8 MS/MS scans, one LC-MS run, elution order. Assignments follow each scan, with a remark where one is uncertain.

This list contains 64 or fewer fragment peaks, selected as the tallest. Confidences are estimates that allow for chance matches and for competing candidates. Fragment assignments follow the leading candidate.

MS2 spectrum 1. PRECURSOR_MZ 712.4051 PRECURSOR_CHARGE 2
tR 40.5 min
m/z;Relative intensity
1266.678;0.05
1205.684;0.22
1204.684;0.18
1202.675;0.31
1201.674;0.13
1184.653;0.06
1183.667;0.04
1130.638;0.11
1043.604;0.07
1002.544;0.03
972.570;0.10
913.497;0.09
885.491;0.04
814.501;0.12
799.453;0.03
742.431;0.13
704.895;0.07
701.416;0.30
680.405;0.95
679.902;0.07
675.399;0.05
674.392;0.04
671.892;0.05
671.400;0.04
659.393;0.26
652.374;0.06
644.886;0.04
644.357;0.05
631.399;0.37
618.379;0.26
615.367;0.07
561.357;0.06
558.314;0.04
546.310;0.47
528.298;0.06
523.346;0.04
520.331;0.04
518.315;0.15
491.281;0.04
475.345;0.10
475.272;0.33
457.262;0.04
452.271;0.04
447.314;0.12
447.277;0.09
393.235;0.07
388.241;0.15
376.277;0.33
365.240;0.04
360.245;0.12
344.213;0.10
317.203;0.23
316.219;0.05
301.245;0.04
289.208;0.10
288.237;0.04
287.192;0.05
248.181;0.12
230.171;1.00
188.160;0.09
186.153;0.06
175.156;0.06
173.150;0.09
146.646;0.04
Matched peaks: 376.277 (y1 +K(+229.16)); 447.314 (y2 +A); 561.357 (y3 +N); 618.379 (y4 +G); 317.203 (b1 +(+229.16)-S); 388.241 (b2 +A); 475.272 (b3 +S); 546.310 (b4 +A); 659.393 (b5 +I); 701.416 (y5-CH4SO); 814.501 (y6-CH4SO); 972.570 (y8-CH4SO); 1043.604 (y9-CH4SO); 457.262 (b3-H2O); 528.298 (b4-H2O); 742.431 (b6-CH4SO); 799.453 (b7-CH4SO); 913.497 (b8-CH4SO); 289.208 (a1); 360.245 (a2); 447.277 (a3); 518.315 (a4); 631.399 (a5); 680.405 (prec-CH4SO++); 230.171 (whole tag)
Matches:
#1 (+229.16)-SASAIM(+15.99)GNAK(+229.16): confident
Monoisotopic mass: 1422.7906 Da
Mass error: +3.5 ppm
Residues the ladder does not order: none

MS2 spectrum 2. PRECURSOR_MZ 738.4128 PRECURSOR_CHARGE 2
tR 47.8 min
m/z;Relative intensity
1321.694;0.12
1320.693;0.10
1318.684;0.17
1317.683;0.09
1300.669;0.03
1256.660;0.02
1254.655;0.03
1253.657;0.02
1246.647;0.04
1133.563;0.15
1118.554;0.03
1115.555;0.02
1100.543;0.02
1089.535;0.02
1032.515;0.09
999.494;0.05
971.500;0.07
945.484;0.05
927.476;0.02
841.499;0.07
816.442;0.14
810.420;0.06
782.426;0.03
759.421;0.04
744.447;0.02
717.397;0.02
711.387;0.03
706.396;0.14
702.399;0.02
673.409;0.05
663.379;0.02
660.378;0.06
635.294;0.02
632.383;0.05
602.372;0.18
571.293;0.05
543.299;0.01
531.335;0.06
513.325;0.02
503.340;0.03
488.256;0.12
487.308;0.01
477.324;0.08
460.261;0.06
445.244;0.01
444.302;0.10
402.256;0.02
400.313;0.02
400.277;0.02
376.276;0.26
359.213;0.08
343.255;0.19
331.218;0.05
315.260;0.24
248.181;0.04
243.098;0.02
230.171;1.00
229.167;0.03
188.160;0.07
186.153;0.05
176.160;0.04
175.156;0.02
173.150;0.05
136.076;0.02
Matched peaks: 376.276 (y1 +K(+229.16)); 477.324 (y2 +T); 702.399 (y5 +D(-18.01)GA); 759.421 (y6 +G); 816.442 (y7 +G); 945.484 (y8 +E); 1032.515 (y9 +S); 1133.563 (y10 +T); 343.255 (b1 +(+229.16)-I); 444.302 (b2 +T); 531.335 (b3 +S); 660.378 (b4 +E); 717.397 (b5 +G); 999.494 (b9); 1100.543 (b10 +T); 927.476 (y8-H2O); 1115.555 (y10-H2O); 513.325 (b3-H2O); 315.260 (a1); 503.340 (a3); 632.383 (a4); 971.500 (a9); 230.171 (whole tag)
Matches:
#1 (+229.16)-ITSEGGD(-18.01)GATK(+229.16): probable
Monoisotopic mass: 1474.8033 Da
Mass error: +5.2 ppm
Residues the ladder does not order: D7-A9

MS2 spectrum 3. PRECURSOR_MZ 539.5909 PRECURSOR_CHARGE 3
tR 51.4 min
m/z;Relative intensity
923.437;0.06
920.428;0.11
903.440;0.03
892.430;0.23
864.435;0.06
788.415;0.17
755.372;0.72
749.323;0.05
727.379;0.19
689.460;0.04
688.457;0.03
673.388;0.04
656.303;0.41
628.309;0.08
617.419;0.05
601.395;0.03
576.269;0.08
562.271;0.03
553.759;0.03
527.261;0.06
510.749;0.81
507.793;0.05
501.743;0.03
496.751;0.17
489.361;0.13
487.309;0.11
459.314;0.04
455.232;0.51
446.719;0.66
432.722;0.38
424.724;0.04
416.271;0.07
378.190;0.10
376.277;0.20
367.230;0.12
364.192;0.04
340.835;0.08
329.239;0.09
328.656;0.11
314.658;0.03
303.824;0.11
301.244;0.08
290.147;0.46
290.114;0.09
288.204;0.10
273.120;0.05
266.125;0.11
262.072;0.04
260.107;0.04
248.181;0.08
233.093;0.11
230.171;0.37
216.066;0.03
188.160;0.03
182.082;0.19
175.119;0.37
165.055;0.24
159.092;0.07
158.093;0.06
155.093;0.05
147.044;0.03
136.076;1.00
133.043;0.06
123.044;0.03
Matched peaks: 182.082 (y1 +Y); 367.230 (b1 +(+229.16)-H); 527.261 (b2 +C(+57.02)); 656.303 (b3 +E); 328.656 (b3++); 755.372 (b4 +V); 378.190 (b4++); 892.430 (b5 +H); 446.719 (b5++); 510.749 (b6++ +Q); 576.269 (b7++ +M); 501.743 (b6-H2O++); 628.309 (a3); 727.379 (a4); 864.435 (a5); 260.107 (int. QM); 266.125 (int. HQ); 133.043 (imm C(cam)); 136.076 (imm Y); 230.171 (whole tag)
Matches:
#1 (+229.16)-HC(+57.02)EVHQMIGNY: confident
Monoisotopic mass: 1615.7438 Da
Mass error: +4.4 ppm
Residues the ladder does not order: I8-N10

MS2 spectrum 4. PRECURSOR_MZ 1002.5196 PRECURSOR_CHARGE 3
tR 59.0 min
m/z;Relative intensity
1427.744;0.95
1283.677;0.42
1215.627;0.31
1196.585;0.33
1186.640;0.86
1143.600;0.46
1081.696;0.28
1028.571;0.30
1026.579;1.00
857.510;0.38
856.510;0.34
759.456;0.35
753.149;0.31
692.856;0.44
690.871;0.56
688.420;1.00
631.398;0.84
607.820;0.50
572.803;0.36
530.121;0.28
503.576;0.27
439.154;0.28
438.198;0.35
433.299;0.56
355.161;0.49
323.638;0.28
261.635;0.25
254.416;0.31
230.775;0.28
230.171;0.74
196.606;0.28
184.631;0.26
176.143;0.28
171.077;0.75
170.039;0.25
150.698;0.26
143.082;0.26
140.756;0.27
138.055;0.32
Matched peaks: 433.299 (y2 +GK(+229.16)); 631.398 (y4 +PT); 688.420 (y5 +G); 759.456 (y6 +A); 856.510 (y7 +P); 1026.579 (y9 +P(+15.99)G); 1283.677 (y12 +P(+15.99)GS); 690.871 (y13++ +P); 1143.600 (b10); 607.820 (b11++ +A); 692.856 (b13++ +P(+15.99)G); 355.161 (int. P(+15.99)GAP(+15.99)); 438.198 (int. P(+15.99)GPP(+15.99)G); 230.171 (whole tag); 857.510 (y7 iso1)
Matches:
#1 (+229.16)-GDRGETGALGAP(+15.99)GAP(+15.99)GPP(+15.99)GSP(+15.99)GPAGPTGK(+229.16): possible

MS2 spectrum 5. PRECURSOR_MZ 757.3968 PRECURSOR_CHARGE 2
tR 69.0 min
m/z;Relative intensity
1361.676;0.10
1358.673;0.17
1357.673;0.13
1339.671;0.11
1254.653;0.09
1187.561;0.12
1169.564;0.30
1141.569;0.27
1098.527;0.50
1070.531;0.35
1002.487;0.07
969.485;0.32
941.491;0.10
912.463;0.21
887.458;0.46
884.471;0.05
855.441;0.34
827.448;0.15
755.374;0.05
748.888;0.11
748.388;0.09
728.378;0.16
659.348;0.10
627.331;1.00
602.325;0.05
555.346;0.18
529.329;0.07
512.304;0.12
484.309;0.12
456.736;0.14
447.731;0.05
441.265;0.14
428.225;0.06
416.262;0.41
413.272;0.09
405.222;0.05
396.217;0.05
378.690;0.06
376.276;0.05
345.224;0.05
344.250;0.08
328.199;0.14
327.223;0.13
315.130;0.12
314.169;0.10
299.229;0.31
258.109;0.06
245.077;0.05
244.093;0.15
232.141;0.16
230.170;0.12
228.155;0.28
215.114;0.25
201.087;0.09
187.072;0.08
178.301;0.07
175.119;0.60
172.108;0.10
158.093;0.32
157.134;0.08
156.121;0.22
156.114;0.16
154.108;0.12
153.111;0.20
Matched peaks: 175.119 (y1 +R); 232.141 (y2 +G); 345.224 (y3 +L); 416.262 (y4 +A); 602.325 (y6 +GE); 659.348 (y7 +G); 887.458 (y9 +EV); 1002.487 (y10 +D); 512.304 (b3 +(+229.16)-VNS(-18.01)); 627.331 (b4 +D); 855.441 (b6 +EV); 912.463 (b7 +G); 969.485 (b8 +G); 1098.527 (b9 +E); 1169.564 (b10 +A); 1339.671 (b12 +LG); 158.093 (y1-NH3); 215.114 (y2-NH3); 328.199 (y3-NH3); 484.309 (a3); 827.448 (a6); 884.471 (a7); 941.491 (a8); 1070.531 (a9); 1141.569 (a10); 748.388 (prec-H2O++); 748.888 (prec-NH3++); 187.072 (int. GE); 201.087 (int. EA); 244.093 (int. GGE); 245.077 (int. DE); 258.109 (int. GEA); 314.169 (int. EAL); 315.130 (int. GGEA); 230.170 (whole tag)
Matches:
#1 (+229.16)-VNS(-18.01)DEVGGEALGR: probable
Monoisotopic mass: 1512.7735 Da
Mass error: +3.6 ppm
Residues the ladder does not order: V1-S3, E5-V6

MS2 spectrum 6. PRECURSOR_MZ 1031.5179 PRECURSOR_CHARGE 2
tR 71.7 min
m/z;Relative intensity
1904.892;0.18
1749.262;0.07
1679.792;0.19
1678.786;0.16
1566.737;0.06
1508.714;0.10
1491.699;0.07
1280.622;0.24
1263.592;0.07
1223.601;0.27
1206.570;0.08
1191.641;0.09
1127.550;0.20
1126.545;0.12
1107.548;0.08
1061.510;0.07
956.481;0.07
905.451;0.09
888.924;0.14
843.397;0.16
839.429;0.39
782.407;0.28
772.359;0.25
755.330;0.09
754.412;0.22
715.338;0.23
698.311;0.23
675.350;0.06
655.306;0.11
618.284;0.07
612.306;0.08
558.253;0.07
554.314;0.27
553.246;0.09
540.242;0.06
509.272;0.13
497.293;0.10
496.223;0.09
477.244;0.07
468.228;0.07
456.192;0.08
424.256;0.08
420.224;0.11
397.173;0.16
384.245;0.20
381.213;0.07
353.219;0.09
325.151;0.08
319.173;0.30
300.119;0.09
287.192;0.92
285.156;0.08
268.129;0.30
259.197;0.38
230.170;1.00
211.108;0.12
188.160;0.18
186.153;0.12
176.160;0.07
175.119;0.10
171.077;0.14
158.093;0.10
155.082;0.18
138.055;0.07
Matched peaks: 175.119 (y1 +R); 319.173 (y3 +SG); 618.284 (y6 +P(+15.99)GE); 715.338 (y7 +P); 772.359 (y8 +G); 843.397 (y9 +A); 956.481 (y10 +L); 1126.545 (y12 +P(+15.99)G); 1223.601 (y13 +P); 612.306 (y13++); 1280.622 (y14 +G); 1508.714 (y16 +PM); 1678.786 (y18 +P(+15.99)G); 287.192 (b1 +(+229.16)-G); 384.245 (b2 +P); 497.293 (b3 +P(+15.99)); 554.314 (b4 +G); 782.407 (b6 +PM); 839.429 (b7 +G); 158.093 (y1-NH3); 698.311 (y7-NH3); 755.330 (y8-NH3); 1206.570 (y13-NH3); 1263.592 (y14-NH3); 1491.699 (y16-NH3); 259.197 (a1); 754.412 (a6); 155.082 (int. GP); 171.077 (int. P(+15.99)G); 211.108 (int. PP(+15.99)); 268.129 (int. PP(+15.99)G); 300.119 (int. P(+15.99)GE); 325.151 (int. GPP(+15.99)G); 381.213 (int. PP(+15.99)GL); 397.173 (int. PP(+15.99)GE); 456.192 (int. P(+15.99)GPMG); 496.223 (int. PP(+15.99)GPM); 509.272 (int. PP(+15.99)GLAG); 553.246 (int. PP(+15.99)GPMG); 230.170 (whole tag); 1679.792 (y18 iso1)
Matches:
#1 (+229.16)-GPP(+15.99)GPMGPP(+15.99)GLAGPP(+15.99)GESGR: likely

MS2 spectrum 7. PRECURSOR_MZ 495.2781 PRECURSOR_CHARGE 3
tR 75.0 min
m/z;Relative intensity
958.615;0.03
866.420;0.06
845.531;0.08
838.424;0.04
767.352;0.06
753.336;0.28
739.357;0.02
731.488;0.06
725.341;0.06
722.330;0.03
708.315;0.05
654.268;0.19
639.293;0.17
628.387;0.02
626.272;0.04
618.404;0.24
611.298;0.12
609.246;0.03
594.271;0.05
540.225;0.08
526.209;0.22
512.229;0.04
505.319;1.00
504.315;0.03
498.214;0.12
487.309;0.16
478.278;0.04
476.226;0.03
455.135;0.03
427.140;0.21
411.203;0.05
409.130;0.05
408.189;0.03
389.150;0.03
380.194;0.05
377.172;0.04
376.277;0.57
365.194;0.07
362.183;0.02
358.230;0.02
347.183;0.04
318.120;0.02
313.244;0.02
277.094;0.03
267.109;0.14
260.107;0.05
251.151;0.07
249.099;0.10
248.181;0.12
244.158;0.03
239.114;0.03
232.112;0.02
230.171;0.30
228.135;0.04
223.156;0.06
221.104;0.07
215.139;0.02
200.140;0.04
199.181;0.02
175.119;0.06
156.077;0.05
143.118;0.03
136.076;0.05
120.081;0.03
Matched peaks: 376.277 (y1 +K(+229.16)); 505.319 (y2 +E); 618.404 (y3 +L); 731.488 (y4 +L); 845.531 (y5 +N); 958.615 (y6 +L); 260.107 (b2 +VC(+57.02)); 389.150 (b3 +E); 526.209 (b4 +H); 639.293 (b5 +L); 753.336 (b6 +N); 377.172 (b6++); 866.420 (b7 +L); 487.309 (y2-H2O); 244.158 (y2-H2O++); 232.112 (a2); 498.214 (a4); 611.298 (a5); 725.341 (a6); 838.424 (a7); 200.140 (int. LN-CO); 223.156 (int. HL-CO); 228.135 (int. LN); 239.114 (int. EH-CO); 249.099 (int. EH-H2O); 251.151 (int. HL); 267.109 (int. EH); 362.183 (int. EHL-H2O); 365.194 (int. HLN); 380.194 (int. EHL); 409.130 (int. C(+57.02)EH-H2O); 427.140 (int. C(+57.02)EH); 478.278 (int. HLNL); 540.225 (int. C(+57.02)EHL); 230.171 (whole tag)
Matches:
#1 VC(+57.02)EHLNLLEK(+229.16): confident
Monoisotopic mass: 1482.8067 Da
Mass error: +3.9 ppm
Residues the ladder does not order: V1-C2

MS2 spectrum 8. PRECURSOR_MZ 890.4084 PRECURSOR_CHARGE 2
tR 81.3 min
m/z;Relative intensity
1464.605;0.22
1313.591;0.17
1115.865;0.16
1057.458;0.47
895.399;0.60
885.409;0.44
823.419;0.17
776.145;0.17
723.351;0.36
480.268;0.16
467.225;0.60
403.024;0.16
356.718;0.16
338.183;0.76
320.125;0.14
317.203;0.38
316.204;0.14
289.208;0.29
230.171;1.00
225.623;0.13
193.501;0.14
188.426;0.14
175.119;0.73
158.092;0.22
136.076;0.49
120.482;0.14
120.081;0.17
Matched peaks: 175.119 (y1 +R); 338.183 (y2 +Y); 467.225 (y3 +E); 885.409 (y7); 1057.458 (y9 +GD); 317.203 (b1 +(+229.16)-S); 480.268 (b2 +Y); 723.351 (b4 +QN(+0.98)); 895.399 (b6 +GD); 1313.591 (b10); 158.092 (y1-NH3); 289.208 (a1); 320.125 (int. FGD); 120.081 (imm F); 136.076 (imm Y); 230.171 (whole tag)
Matches:
#1 (+229.16)-SYQN(+0.98)GDVFGDEYR: confident
Monoisotopic mass: 1778.7950 Da
Mass error: +4.0 ppm
Residues the ladder does not order: Q3-N4, G5-D6, V7-D10

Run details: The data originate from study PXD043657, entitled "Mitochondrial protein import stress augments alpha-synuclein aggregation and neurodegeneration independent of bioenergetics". Species: Mus musculus. Triton X-100 insoluble spinal cord fraction, EasyPep trypsin/Lys-C digestion, TMT labelling, pooled, high-pH reversed-phase fractionation into 8 fractions, 135 min nanoLC gradient, Orbitrap Fusion Lumos, MS2 at 50k resolution. Experimental condition: material: spinal cord, Triton X-100 insoluble fraction; extract: 0.5% Triton X-100 insoluble fraction. The digest was prepared with trypsin. Data were collected on Orbitrap Fusion Lumos.